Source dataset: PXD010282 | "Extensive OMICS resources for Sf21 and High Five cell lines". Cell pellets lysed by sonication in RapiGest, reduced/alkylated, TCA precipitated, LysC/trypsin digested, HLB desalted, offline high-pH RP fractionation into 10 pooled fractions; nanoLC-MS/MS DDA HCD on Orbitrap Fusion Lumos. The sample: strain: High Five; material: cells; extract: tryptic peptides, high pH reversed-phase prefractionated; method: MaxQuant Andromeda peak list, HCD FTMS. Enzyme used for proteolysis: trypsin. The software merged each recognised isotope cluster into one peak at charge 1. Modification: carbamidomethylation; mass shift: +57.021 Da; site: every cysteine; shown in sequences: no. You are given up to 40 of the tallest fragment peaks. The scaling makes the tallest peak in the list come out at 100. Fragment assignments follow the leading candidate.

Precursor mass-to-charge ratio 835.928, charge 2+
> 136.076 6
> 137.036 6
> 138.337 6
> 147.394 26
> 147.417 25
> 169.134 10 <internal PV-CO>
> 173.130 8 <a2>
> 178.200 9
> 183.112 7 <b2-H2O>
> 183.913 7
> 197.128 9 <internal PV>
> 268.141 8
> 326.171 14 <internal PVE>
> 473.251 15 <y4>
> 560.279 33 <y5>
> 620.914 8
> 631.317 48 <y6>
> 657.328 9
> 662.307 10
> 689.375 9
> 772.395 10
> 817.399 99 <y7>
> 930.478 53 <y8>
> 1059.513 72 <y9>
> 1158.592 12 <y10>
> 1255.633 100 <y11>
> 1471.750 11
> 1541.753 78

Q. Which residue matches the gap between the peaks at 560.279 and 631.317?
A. Gap: 71.038 | Match: alanine (A) | Residue mass: 71.037

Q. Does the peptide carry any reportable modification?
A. None.

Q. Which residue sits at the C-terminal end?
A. R, that is, arginine.

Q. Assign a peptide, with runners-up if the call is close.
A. VTTNPVELWASPNSR
Confidence in the match: 99%

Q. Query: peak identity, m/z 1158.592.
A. The signal at m/z 1158.592 is annotated y10: the last 10 residues (VELWASPNSR), charge 1+.

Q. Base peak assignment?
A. The peak at m/z 1255.633 is assigned to y11, which represents the last 11 residues (PVELWASPNSR), charge 1+.

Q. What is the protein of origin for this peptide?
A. NPC intracellular cholesterol transporter 1 isoform X1 (LOC113497190, A0A7E5VWB4, Trichoplusia ni), residues 411 to 425.

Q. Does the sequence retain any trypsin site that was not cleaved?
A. No.